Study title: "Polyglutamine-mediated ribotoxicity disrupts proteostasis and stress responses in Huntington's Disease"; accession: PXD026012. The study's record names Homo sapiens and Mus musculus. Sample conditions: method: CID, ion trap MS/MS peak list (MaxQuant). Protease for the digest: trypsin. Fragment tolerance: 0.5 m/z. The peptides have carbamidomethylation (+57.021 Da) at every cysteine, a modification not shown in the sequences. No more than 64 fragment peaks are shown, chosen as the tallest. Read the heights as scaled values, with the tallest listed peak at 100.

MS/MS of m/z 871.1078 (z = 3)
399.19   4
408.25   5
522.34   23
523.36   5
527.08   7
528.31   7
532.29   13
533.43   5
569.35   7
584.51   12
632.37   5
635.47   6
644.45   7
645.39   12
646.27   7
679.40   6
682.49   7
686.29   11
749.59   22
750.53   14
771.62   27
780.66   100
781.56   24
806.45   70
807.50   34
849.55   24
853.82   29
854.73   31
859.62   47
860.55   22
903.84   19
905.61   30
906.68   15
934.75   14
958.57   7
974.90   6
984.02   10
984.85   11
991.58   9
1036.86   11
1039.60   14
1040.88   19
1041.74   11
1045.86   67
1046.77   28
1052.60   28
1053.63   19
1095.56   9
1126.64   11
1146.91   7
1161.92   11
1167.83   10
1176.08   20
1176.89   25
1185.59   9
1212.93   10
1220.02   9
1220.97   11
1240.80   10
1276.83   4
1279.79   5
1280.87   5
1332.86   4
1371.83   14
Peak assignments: 408.25 (y(3)) | 522.34 (y(4)) | 523.36 (y(4) 13C) | 527.08 (y(9)++) | 584.51 (b(11)-H2O++) | 635.47 (y(5)) | 686.29 (b(6)) | 749.59 (y(13)++ or y(6)) | 771.62 (b(14)-H2O++) | 780.66 (b(14)++) | 806.45 (y(7)) | 807.50 (y(7) 13C) | 903.84 (b(16)++) | 905.61 (y(8)) | 906.68 (y(8) 13C) | 1045.86 (b(19)++) | 1052.60 (y(9)) | 1053.63 (y(9) 13C) | 1176.08 (b(21)++) | 1185.59 (b(11)) | 1220.97 (y(22)++) | 1279.79 (y(11)) | 1280.87 (y(11) 13C) | 1332.86 (b(12))
Shortlist:
  [Carbamyl]-QKVEGTEPTTAFNLFVGNLNFNK (0.75)
  QK[Carbamyl]VEGTEPTTAFNLFVGNLNFNK (0.10)
Precursor neutral mass: 2610.302 Da